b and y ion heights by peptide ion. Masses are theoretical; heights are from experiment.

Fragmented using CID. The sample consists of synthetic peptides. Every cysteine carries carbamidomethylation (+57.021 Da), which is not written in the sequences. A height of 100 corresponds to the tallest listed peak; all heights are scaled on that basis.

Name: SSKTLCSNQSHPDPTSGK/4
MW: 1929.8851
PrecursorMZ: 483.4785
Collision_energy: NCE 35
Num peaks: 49
147.113 2 y(1)
152.087 1 b(3)^2
175.071 5 b(2)
204.134 1 y(2)
245.137 12 y(5)^2
259.153 3 b(5)^2
291.166 1 y(3)
302.650 3 y(6)^2
303.166 2 b(3)
309.151 6 y(9)^3
339.168 18 b(6)^2
351.177 12 y(7)^2
382.684 4 b(7)^2
389.851 3 y(11)^3
392.214 2 y(4)
410.856 2 b(11)^3
418.862 13 y(12)^3
439.705 6 b(8)^2
463.222 33 y(9)^2
472.205 31 y(13)^3
489.267 9 y(5)
503.735 8 b(9)^2
509.900 5 y(14)^3
517.298 12 b(5)
527.252 19 y(10)^2
543.583 4 y(15)^3
547.251 4 b(10)^2
547.583 4 b(15)^3
576.593 4 b(16)^3
584.273 45 y(11)^2
586.281 90 y(16)^3
595.600 7 b(17)^3
604.294 3 y(6)
615.780 49 b(11)^2
627.789 100 y(12)^2
677.329 5 b(6)
701.346 6 y(7)
707.804 10 y(13)^2
721.820 1 b(13)^2
764.346 2 y(14)^2
764.361 2 b(7)
770.346 1 b(14)^2
820.870 2 b(15)^2
838.405 1 y(8)
864.386 1 b(16)^2
878.404 1 b(8)
878.918 1 y(16)^2
925.437 1 y(9)
1006.462 1 b(9)

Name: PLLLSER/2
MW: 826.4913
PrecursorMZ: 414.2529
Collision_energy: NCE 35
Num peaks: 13
175.119 2 y(1)
211.144 35 b(2)
304.162 2 y(2)
309.184 1 y(5)^2
324.228 22 b(3)
365.727 1 y(6)^2
391.194 17 y(3)
437.312 6 b(4)
504.278 38 y(4)
524.344 1 b(5)
617.362 100 y(5)
653.387 1 b(6)
730.446 12 y(6)

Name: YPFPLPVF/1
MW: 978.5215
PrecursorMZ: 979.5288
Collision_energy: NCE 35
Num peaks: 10
362.207 26 y(3)
408.192 5 b(3)
475.292 3 y(4)
505.245 5 b(4)
572.344 39 y(5)
618.329 43 b(5)
715.381 3 b(6)
719.413 27 y(6)
814.450 100 b(7)
816.465 9 y(7)

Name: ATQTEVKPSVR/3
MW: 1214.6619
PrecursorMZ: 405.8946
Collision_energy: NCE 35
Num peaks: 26
137.597 1 y(2)^2
173.092 9 b(2)
175.119 1 y(1)
181.113 1 y(3)^2
229.640 4 y(4)^2
274.187 1 y(2)
293.687 2 y(5)^2
301.151 1 b(3)
343.221 21 y(6)^2
361.219 1 y(3)
379.706 4 b(7)^2
402.198 1 b(4)
428.232 1 b(8)^2
458.267 41 y(8)^2
458.272 41 y(4)
471.748 1 b(9)^2
521.282 1 b(10)^2
522.296 100 y(9)^2
531.241 1 b(5)
572.820 7 y(10)^2
586.367 1 y(5)
630.309 2 b(6)
685.436 1 y(6)
758.404 1 b(7)
814.478 1 y(7)
915.526 1 y(8)

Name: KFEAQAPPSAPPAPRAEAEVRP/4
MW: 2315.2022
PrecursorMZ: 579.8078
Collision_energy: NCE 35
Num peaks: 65
186.124 1 y(3)^2
203.110 1 b(3)^2
272.172 1 y(2)
276.171 1 b(2)
286.164 1 y(5)^2
302.658 2 b(5)^2
338.177 5 b(6)^2
342.189 1 y(9)^3
371.240 2 y(3)
386.203 1 y(7)^2
386.703 9 b(7)^2
398.219 2 y(11)^3
405.213 2 b(3)
430.570 100 y(12)^3
435.229 2 b(8)^2
454.249 4 y(13)^3
464.254 1 y(8)^2
476.250 5 b(4)
478.745 3 b(9)^2
483.260 2 y(14)^3
500.283 5 y(4)
512.780 2 y(9)^2
514.264 13 b(10)^2
515.611 11 y(15)^3
539.623 3 b(16)^3
547.962 44 y(16)^3
548.299 91 y(10)^2
571.320 20 y(5)
571.641 20 y(17)^3
582.637 1 b(17)^3
596.825 29 y(11)^2
604.309 8 b(5)
606.316 1 b(18)^3
611.317 2 b(12)^2
614.327 1 y(18)^3
645.352 98 y(12)^2
646.835 29 b(13)^2
649.330 2 b(19)^3
675.346 51 b(6)
680.870 5 y(13)^2
681.020 5 y(20)^3
682.353 2 b(20)^3
695.362 2 b(14)^2
700.362 8 y(6)
724.386 12 y(14)^2
730.043 8 y(21)^3
734.387 6 b(21)^3
771.400 2 y(7)
772.913 36 y(15)^2
773.412 36 b(15)^2
821.439 8 y(16)^2
869.452 1 b(8)
873.452 1 b(17)^2
927.501 1 y(8)
956.484 2 b(9)
956.505 2 y(19)^2
973.492 1 b(19)^2
1021.027 1 y(20)^2
1024.553 1 y(9)
1027.521 14 b(10)
1094.561 1 y(21)^2
1095.591 1 y(10)
1124.573 1 b(11)
1221.626 1 b(12)
1389.716 1 b(14)

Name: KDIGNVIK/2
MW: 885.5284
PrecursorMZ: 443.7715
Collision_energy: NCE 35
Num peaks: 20
147.113 11 y(1)
237.158 1 y(4)^2
244.129 5 b(2)
260.197 6 y(2)
264.642 1 b(5)^2
265.668 1 y(5)^2
314.177 1 b(6)^2
322.211 1 y(6)^2
357.213 4 b(3)
359.265 2 y(3)
370.719 1 b(7)^2
379.724 1 y(7)^2
414.235 1 b(4)
473.308 1 y(4)
528.278 2 b(5)
530.330 20 y(5)
627.346 14 b(6)
643.414 39 y(6)
740.430 27 b(7)
758.441 100 y(7)

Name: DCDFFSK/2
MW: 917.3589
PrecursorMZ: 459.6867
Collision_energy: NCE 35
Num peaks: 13
147.113 3 y(1)
234.145 17 y(2)
276.065 28 b(2)
322.158 1 y(5)^2
381.213 16 y(3)
391.092 10 b(3)
402.173 17 y(6)^2
528.282 22 y(4)
538.160 5 b(4)
643.309 100 y(5)
685.229 7 b(5)
772.261 4 b(6)
803.339 1 y(6)

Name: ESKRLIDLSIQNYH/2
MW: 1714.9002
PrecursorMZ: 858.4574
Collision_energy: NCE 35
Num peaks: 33
319.140 8 y(2)
345.177 1 b(3)
433.183 12 y(3)
437.725 1 y(7)^2
478.282 1 b(8)^2
495.238 1 y(8)^2
501.278 5 b(4)
561.242 7 y(4)
578.340 2 b(10)^2
608.322 2 y(10)^2
614.362 4 b(5)
642.370 5 b(11)^2
674.326 15 y(5)
686.373 7 y(11)^2
699.391 14 b(12)^2
727.446 26 b(6)
750.420 9 y(12)^2
761.358 39 y(6)
780.923 28 b(13)^2
793.936 30 y(13)^2
842.473 100 b(7)
874.442 80 y(7)
955.557 41 b(8)
989.469 24 y(8)
1042.589 9 b(9)
1102.553 5 y(9)
1155.673 34 b(10)
1215.637 6 y(10)
1283.732 26 b(11)
1371.738 3 y(11)
1397.775 18 b(12)
1499.833 1 y(12)
1560.838 42 b(13)

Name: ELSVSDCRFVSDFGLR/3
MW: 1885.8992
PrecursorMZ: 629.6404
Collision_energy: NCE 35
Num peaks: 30
175.119 1 y(1)
243.134 3 b(2)
288.203 1 y(2)
304.164 1 y(5)^2
330.166 1 b(3)
345.224 6 y(3)
347.680 4 y(6)^2
397.214 2 y(7)^2
429.234 1 b(4)
470.748 1 y(8)^2
474.216 1 b(8)^2
492.293 17 y(4)
516.266 2 b(5)
547.750 2 b(9)^2
607.320 13 y(5)
640.801 1 b(11)^2
686.327 28 y(11)^2
694.352 69 y(6)
698.314 2 b(12)^2
729.843 100 y(12)^2
779.378 19 y(13)^2
791.324 3 b(7)
793.420 9 y(7)
800.359 1 b(14)^2
822.894 63 y(14)^2
879.436 1 y(15)^2
940.489 2 y(8)
947.425 1 b(8)
1094.494 1 b(9)
1193.562 1 b(10)

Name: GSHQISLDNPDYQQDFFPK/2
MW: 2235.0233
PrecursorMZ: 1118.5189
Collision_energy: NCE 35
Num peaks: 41
391.234 8 y(3)
410.178 21 b(4)
523.262 32 b(5)
525.254 1 b(10)^2
538.302 19 y(4)
594.272 1 y(9)^2
610.294 12 b(6)
642.798 1 y(10)^2
653.329 11 y(5)
664.299 1 b(12)^2
723.378 21 b(7)
757.333 1 y(12)^2
781.388 11 y(6)
792.358 2 b(14)^2
813.875 1 y(13)^2
838.405 55 b(8)
857.391 2 y(14)^2
909.446 15 y(7)
923.406 4 b(16)^2
952.448 65 b(9)
977.963 5 y(16)^2
996.940 20 b(17)^2
1045.466 5 b(18)^2
1046.492 57 y(17)^2
1049.501 4 b(10)
1072.510 51 y(8)
1164.528 28 b(11)
1187.537 11 y(9)
1284.589 100 y(10)
1327.591 17 b(12)
1398.632 88 y(11)
1455.650 12 b(13)
1513.659 56 y(12)
1583.708 9 b(14)
1626.743 20 y(13)
1698.735 18 b(15)
1713.776 73 y(14)
1826.859 19 y(15)
1845.804 14 b(16)
1954.918 5 y(16)
1992.872 28 b(17)